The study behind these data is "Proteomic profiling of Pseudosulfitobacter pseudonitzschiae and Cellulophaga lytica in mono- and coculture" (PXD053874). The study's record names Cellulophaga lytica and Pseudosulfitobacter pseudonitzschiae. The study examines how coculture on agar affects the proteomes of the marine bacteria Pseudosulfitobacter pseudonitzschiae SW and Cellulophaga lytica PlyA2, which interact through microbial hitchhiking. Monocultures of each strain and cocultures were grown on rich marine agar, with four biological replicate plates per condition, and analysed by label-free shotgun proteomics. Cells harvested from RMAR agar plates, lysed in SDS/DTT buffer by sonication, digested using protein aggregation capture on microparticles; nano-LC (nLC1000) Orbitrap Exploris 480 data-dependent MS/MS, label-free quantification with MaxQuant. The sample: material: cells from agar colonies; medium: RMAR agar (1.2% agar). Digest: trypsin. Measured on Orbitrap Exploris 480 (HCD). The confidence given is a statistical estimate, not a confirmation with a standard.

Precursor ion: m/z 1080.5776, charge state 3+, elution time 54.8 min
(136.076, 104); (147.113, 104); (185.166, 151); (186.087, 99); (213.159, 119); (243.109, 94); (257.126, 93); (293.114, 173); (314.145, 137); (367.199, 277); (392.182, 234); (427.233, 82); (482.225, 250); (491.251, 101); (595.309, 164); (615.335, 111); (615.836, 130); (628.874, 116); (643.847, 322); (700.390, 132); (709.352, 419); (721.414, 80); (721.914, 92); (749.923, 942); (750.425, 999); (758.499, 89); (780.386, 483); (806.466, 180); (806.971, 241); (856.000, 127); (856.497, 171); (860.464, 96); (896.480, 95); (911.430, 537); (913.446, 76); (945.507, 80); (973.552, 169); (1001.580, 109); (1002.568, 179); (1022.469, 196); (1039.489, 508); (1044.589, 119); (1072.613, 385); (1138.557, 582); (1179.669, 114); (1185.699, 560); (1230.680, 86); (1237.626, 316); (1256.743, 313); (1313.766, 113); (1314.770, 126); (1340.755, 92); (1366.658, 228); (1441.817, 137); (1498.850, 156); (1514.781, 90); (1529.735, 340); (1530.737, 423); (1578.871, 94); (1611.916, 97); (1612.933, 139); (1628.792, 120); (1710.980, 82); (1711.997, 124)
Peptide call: VLPIVVHGDAAIAGQGLVYEVVQMANLDGYK [almost certain]
Chemical formula: C147H235N37O43S
Precursor error: +1.5 ppm
Share of listed intensity explained: 85%
Bond coverage: 22 of 30
Order not fixed by the main ion series: V1-L2, P3-H7, G8-A10, G29-Y30
What each peak is:
mz,ion
750.425,b16++ isotope
749.923,b16++
1138.557,y10
1185.699,b12
911.430,y8
1039.489,y9
780.386,y7
1530.737,y13 isotope
709.352,y6
1072.613,b11
1529.735,y13
1237.626,y11
1256.743,b13
367.199,y3
482.225,y4
806.971,b17++ isotope
392.182,internal VYE
1366.658,y12
1022.469,y9-NH3
806.466,b17++
293.114,internal YE
856.497,b18++ isotope
595.309,y5
1498.850,b16
185.166,a2
314.145,internal AGQG
1441.817,b15
856.000,b18++
1314.770,b14 isotope
1711.997,b18 isotope
1628.792,y14
213.159,b2
628.874,b13++
1313.766,b14
1001.580,b10
136.076,Imm-Y
147.113,y1
491.251,internal VYEV
186.087,internal GQ
1611.916,b17
243.109,internal GQG
257.126,internal AGQ
721.914,b15++ isotope
758.499,b7
1230.680,b24++
1710.980,b18
721.414,b15++